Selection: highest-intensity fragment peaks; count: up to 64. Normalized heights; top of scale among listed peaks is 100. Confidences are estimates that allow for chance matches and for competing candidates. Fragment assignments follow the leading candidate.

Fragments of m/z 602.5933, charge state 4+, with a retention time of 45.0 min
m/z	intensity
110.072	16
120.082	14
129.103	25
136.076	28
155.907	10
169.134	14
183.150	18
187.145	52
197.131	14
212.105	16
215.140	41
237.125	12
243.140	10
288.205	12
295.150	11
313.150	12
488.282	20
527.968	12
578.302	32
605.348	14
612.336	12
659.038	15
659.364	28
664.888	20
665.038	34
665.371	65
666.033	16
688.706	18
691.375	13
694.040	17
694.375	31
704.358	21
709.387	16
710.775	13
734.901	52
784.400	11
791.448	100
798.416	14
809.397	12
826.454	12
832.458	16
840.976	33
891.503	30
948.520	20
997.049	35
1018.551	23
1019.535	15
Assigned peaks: y2+ at 288.205, y4+ at 488.282, y6+ at 704.358, y7+ at 832.458, y8+ at 1018.551, y9++ at 578.302, y11++ at 691.375, y12++ at 734.901, y13++ at 791.448, y13+++ at 527.968, y14++ at 840.976, y15++ at 891.503, y16++ at 948.520, y17++ at 997.049, y17+++ at 665.038, y18+++ at 694.040, b2+ at 215.140, b8+ at 826.454, b2-H2O+ at 197.131, b7-H2O+ at 709.387, a2+ at 187.145, internal PN at 212.105, internal PNT at 313.150, internal PNTVLS at 612.336, H immonium at 110.072, y17+++ isotope at 665.371, y18+++ isotope at 694.375
Shortlist:
1) LTISPNTVLSLLHWKTDAEIR (very strong, 99%)
Modified residues: none | Molecular formula: C109H179N29O32 | Monoisotopic mass: 2406.3271 Da | Mass error: +7.1 ppm | Share of listed intensity explained: 70% | From protein: Helicase conserved C-terminal domain-containing protein (SAMN02745219_00270, A0A1M6B0Z4) | Order not shown by the fragments: L1-T2, T16-D17, A18-E19, I20-R21

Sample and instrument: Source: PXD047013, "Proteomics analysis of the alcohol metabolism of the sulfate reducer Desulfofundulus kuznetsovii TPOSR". The sample derives from Desulfofundulus sp. TPOSR. Cell pellets sonicated in Tris-HCl, reduced (DTT), denatured (urea), alkylated (acrylamide), protein aggregation capture on magnetic beads, trypsin digestion, C8 cleanup; nanoLC C18 50 min gradient, Orbitrap Exploris 480 MS/MS, label-free quantification. Sample details: strain: TPOSR (DSM 110707); genome: GCF_011393055.1; material: cells; treatment: lactate (20 mM) as electron donor; time: mid-exponential phase. Proteolytic enzyme: trypsin. Data were collected with HCD fragmentation on Orbitrap Exploris 480.